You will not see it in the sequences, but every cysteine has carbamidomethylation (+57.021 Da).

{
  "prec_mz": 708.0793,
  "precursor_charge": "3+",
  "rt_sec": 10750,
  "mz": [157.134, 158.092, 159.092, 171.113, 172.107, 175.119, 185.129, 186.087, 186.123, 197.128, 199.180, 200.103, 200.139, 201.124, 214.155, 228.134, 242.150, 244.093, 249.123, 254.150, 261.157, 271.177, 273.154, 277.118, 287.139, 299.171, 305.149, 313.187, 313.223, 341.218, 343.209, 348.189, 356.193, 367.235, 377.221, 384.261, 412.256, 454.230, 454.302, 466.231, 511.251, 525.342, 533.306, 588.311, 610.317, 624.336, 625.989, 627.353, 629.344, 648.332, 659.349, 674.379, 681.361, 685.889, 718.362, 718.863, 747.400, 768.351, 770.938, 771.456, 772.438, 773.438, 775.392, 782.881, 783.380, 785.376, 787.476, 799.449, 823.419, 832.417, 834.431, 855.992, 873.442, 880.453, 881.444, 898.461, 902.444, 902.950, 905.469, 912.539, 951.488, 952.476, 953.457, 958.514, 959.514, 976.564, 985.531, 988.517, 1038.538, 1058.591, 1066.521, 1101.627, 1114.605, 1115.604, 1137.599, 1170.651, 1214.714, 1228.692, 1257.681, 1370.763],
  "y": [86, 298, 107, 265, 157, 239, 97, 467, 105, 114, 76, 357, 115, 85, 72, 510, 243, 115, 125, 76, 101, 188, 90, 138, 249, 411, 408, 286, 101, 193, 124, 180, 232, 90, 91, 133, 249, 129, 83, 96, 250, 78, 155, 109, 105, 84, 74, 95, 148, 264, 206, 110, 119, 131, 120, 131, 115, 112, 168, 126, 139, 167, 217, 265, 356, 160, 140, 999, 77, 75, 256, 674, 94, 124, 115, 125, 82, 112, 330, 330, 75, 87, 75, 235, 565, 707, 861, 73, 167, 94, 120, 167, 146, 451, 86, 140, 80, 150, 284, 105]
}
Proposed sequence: AVGALIGGLITGKPVTTTEPAR (99%)
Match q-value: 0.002; Neutral mass: 2121.216 Da; Termini: one end was not made by the enzyme
Fragment annotation: y(1)-NH3 = 158.092 | b(2) = 171.113 | y(3)++ = 172.107 | y(1) = 175.119 | a(3) = 200.139 | b(3) = 228.134 | int(GAL) = 242.150 | a(4) = 271.177 | b(4) = 299.171 | int(VGAL) = 341.218 | y(3) = 343.209 | a(5) = 384.261 | b(5) = 412.256 | b(6) = 525.342 | y(12)++ = 629.344 | y(13)++ = 685.889 | y(15)++ = 770.938 | y(7) = 775.392 | y(16)++ = 799.449 | y(17)++ = 855.992 | y(18)++ = 912.539 | y(20)++ = 976.564 | y(12) = 1257.681 | y(13) = 1370.763

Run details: Proteins were cut into peptides with trypsin. The mass spectrometer used was Q Exactive, with HCD as the fragmentation method.